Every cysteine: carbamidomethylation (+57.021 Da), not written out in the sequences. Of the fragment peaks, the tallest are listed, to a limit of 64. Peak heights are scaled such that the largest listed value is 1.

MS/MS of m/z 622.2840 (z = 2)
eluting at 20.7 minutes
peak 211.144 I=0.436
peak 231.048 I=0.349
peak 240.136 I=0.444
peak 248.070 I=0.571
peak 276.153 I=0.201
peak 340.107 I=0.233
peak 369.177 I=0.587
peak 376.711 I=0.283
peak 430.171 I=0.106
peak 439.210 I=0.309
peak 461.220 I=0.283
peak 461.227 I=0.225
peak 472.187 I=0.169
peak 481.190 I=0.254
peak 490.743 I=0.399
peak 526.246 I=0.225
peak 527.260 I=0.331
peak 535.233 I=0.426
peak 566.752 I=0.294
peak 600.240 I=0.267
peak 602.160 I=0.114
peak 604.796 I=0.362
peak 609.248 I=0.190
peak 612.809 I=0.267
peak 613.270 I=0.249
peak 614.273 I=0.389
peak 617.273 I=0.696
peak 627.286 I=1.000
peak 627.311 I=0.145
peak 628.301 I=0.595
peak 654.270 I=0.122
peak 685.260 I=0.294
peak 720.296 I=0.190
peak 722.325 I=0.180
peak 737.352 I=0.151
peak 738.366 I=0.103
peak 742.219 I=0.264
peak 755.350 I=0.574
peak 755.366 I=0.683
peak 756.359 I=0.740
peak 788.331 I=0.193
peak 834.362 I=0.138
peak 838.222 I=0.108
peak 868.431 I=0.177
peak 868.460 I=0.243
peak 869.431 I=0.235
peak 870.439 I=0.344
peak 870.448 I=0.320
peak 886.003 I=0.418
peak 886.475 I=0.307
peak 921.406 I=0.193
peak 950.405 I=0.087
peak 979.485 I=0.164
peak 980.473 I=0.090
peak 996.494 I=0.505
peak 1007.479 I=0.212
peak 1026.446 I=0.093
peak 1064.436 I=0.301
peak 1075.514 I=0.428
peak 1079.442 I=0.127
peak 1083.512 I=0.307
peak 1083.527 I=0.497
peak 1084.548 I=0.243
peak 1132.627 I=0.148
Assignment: CSQIQTSYEK (99%)
Elemental formula: C51H82N14O20S
Calculated monoisotopic mass: 1242.5551 Da
Error: -1.3 ppm
Bonds covered: 8 of 9
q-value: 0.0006
Source protein: ubiquitinyl hydrolase 1 (NEF87_002850, A0ABY6HT25)
Organism: Candidatus Lokiarchaeum
Measured neutral mass: 1242.553 Da
Peak annotations: y5 at 627.286 | b5 at 617.273 | y6-18(2+) at 369.177 | y6 at 755.350 | b2 at 248.070 | y8 at 996.494 | y9 at 1083.527 | y3 at 439.210 | b5-17 at 600.240 | int(TSYE) at 481.190 | parent-18(2+) at 613.270 | y4 at 526.246 | y2 at 276.153 | b7-17 at 788.331 | y7 at 868.431 | b4-17 at 472.187 | y8-17 at 979.485 | y6-18 at 737.352 | b9-18 at 1079.442 | b8-18 at 950.405

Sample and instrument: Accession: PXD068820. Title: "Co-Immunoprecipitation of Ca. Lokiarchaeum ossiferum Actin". The biological source of the sample is Candidatus Lokiarchaeum ossiferum. Recorded for this sample: material: formaldehyde-crosslinked cell lysate; treatment: anti-Lokiactin antibody pull-down; extract: immunoprecipitation, on-bead digest. The enzyme used for digestion was trypsin. Measured on timsTOF HT.